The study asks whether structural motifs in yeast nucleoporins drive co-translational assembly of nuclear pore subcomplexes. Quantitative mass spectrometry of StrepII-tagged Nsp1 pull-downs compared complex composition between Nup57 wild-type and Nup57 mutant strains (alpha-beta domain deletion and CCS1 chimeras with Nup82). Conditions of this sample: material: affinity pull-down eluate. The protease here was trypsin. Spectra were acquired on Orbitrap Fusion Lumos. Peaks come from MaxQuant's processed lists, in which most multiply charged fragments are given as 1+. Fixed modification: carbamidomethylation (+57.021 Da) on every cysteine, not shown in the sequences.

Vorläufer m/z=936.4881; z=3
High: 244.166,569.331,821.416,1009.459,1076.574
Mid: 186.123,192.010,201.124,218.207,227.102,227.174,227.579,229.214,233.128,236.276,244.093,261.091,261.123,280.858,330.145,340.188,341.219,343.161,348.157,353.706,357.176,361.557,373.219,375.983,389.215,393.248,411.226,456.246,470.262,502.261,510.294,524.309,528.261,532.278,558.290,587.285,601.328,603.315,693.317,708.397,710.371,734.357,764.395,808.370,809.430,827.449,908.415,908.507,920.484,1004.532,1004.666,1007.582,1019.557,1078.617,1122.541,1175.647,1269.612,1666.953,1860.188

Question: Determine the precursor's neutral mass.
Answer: Evaluating 3 × (m/z − 1.00728) gives 2806.442 Da.

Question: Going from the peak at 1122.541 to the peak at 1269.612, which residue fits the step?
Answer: Observed 147.071, residue mass 147.068, matched to phenylalanine (F).

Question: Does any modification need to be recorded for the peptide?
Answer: None to report.

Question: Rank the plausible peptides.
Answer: ILENVPELVAPYSIFLTTNGNYDPK
Confidence: secure, 99%

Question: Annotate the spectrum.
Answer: y9 = 1009.459 | y2 = 244.166 | b5 = 569.331 | y10 = 1122.541 | b10 = 1078.617 | int(LENV) = 456.246 | b9 = 1007.582 | y11 = 1269.612 | int(PELVA) = 510.294 | b4 = 470.262 | int(PYS-H2O) = 330.145 | b8 = 908.507 | y8 = 908.415 | int(PEL) = 340.188 | int(LEN) = 357.176 | b2 = 227.174 | int(PYS) = 348.157 | y6 = 693.317 | int(ENV) = 343.161